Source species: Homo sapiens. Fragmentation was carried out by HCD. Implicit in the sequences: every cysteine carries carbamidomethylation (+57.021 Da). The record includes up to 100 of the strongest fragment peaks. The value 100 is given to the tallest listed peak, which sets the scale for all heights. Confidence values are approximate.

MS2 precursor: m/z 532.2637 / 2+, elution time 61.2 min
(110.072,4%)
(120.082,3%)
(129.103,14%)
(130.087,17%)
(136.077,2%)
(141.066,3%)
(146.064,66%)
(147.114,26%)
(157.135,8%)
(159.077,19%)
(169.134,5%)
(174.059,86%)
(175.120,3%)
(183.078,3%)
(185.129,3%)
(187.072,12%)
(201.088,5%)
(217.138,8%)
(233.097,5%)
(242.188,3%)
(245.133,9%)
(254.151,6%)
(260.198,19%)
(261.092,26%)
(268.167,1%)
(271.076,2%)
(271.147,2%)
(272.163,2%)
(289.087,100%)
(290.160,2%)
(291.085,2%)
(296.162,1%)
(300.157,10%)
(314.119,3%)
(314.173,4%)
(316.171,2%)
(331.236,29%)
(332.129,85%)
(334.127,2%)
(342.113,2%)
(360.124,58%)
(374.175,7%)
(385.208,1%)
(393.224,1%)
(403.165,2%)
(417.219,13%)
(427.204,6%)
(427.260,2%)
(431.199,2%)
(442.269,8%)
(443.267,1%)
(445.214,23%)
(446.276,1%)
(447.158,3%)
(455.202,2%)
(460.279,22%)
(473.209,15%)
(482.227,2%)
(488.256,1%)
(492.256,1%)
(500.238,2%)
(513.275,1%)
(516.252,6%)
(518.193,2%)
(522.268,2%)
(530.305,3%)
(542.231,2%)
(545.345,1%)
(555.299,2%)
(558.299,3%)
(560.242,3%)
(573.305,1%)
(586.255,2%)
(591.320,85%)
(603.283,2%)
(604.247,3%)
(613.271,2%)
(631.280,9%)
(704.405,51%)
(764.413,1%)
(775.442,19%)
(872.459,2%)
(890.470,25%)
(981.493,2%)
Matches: {"[Acetyl]-MDAIMEAIK": "99%"}
PTMs: acetylation on the N-terminus; Calculated mass: 1062.5090 Da; Precursor error: +3.7 ppm; Matched intensity: 87%; Cleavages seen: 8 of 8; Protein: Propionyl-CoA carboxylase alpha chain, mitochondrial (PCCA, P05165); Position in protein: 124-132; Observed mass: 1062.513 Da
Matched peaks: b2 = 289.087, b1 = 174.059, a3 = 332.129, y5 = 591.320, a1 = 146.064, b3 = 360.124, y6 = 704.405, y3 = 331.236, y1 = 147.114, a2 = 261.092, y8 = 890.470, a4 = 445.214, y4 = 460.279, y7 = 775.442, internal DA-CO = 159.077, y2 = 260.198, y1-NH3 = 130.087, b4 = 473.209, y1-H2O = 129.103, internal DA = 187.072, internal DAI = 300.157, internal IM = 245.133, internal IM-CO = 217.138, y4-H2O = 442.269, internal AI-CO = 157.135, internal IME = 374.175, internal EA = 201.088, internal EAI = 314.173, y2-H2O = 242.188, internal AI = 185.129, internal EA-H2O = 183.078, b5 = 604.247, internal DAIM = 431.199, b4-H2O = 455.202, b2-H2O = 271.076, y8-H2O = 872.459, internal AIM = 316.171, b3-H2O = 342.113, y5-H2O = 573.305, y5(2+) = 296.162